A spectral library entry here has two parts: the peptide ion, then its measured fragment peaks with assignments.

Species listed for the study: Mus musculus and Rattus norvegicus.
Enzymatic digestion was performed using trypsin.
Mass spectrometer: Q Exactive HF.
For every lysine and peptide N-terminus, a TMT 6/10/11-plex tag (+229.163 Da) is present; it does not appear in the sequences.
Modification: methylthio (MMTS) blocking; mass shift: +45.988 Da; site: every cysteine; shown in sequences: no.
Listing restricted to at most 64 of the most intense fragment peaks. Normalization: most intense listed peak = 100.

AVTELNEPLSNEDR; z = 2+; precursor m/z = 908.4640
230.169(100) <intact tag>,175.118(49) <y1+>,273.210(46) <a1+>,301.205(43) <b1+>
630.360(43) <b4+>,986.529(38) <b7+>,899.948(37) <precursor-NH3++>,400.273(32) <b2+>
138.054(30),204.085(17),830.395(16) <y7+>,501.319(15) <b3+>
602.368(14) <a4+>,743.445(14) <b5+>,1659.798(14),372.278(13) <a2+>
1641.793(11) <b13+>,183.148(11),158.091(10) <y1-NH3+>,186.075(9)
186.151(9),290.144(9) <y2+>,202.081(8) <SN internal>,261.576(8)
244.091(7) <NE internal>,231.096(7) <TE internal>,158.287(6),134.521(6)
112.086(5) <imm. R-NH3>,116.070(5)
Probability: 99%

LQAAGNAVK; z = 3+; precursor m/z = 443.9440
376.273(100) <y1+>,542.347(58) <b3+>,471.310(56) <b2+>,475.341(48) <y2+>
230.169(46) <intact tag>,343.252(29) <b1+>,613.383(29) <b4+>,670.404(22) <b5+>
784.447(20) <b6+>,428.245(14),315.257(14) <a1+>,514.352(13) <a3+>
546.378(12) <y3+>,360.278(12),172.071(10) <GN internal>,855.483(8) <b7+>
198.086(7),297.154(7),379.747(5),585.388(5) <a4+>
243.107(5) <AGN internal>,143.117(5),307.195(4),141.065(4)
158.091(4) <NA-CO internal>,756.451(4) <a6+>,110.071(4),717.442(4) <y5+>
331.253(4),375.271(3),700.415(3) <y5-NH3+>,660.421(3) <y4+>
120.080(3),188.159(3),271.677(3),236.159(3)
541.342(3),240.133(3),222.162(3),186.086(3) <NA internal>
248.179(3),596.358(2) <b4-NH3+>,175.118(2),186.152(2)
455.268(2),525.321(2) <b3-NH3+>,173.148(2),359.249(2) <y1-NH3+>
176.159(2),155.044(2),556.362(2),470.305(2)
586.865(2),473.324(2),474.339(2),229.165(2)
368.191(2),838.460(2) <b7-NH3+>,226.080(2),489.357(2)
169.133(2),400.273(1),370.216(1),113.070(1)
Probability: 99%

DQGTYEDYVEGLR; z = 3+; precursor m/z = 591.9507
136.075(100) <imm. Y>,631.321(32) <b4+>,474.264(29) <y4+>,345.195(28) <b1+>
573.332(26) <y5+>,530.274(24) <b3+>,851.421(23) <y7+>,345.222(22) <y3+>
1038.452(20) <b7+>,613.310(19) <b4-H2O+>,175.118(19) <y1+>,736.395(18) <y6+>
230.169(16) <intact tag>,794.383(15) <b5+>,473.253(12) <b2+>,523.340(11)
603.327(11) <a4+>,376.273(11),251.101(11) <DY-CO internal>,980.462(10) <y8+>
119.049(10),110.071(9),158.091(9) <y1-NH3+>,362.221(8)
374.693(7),756.516(6),143.117(6),273.211(6)
587.291(6),445.258(6) <a2+>,408.137(6) <YED internal>,583.330(5)
766.389(5) <a5+>,923.430(5) <b6+>,330.703(5),229.117(5) <VE internal>
660.398(5),235.143(5),1143.525(4) <y9+>,265.116(4) <TY internal>
245.075(4) <ED internal>,962.454(4) <y8-H2O+>,227.065(4) <ED-H2O internal>,775.427(4)
599.347(4),116.070(4),502.281(4) <a3+>,293.111(3) <YE internal>
310.185(3),293.161(3),115.086(3),447.310(3)
457.238(3) <y4-NH3+>,388.217(3),187.070(3) <EG internal>,279.096(3) <DY internal>
197.127(3),225.097(3),560.395(3),253.091(3)
202.085(2),271.174(2) <y2-NH3+>,316.164(2),288.201(2) <y2+>
Probability: 99%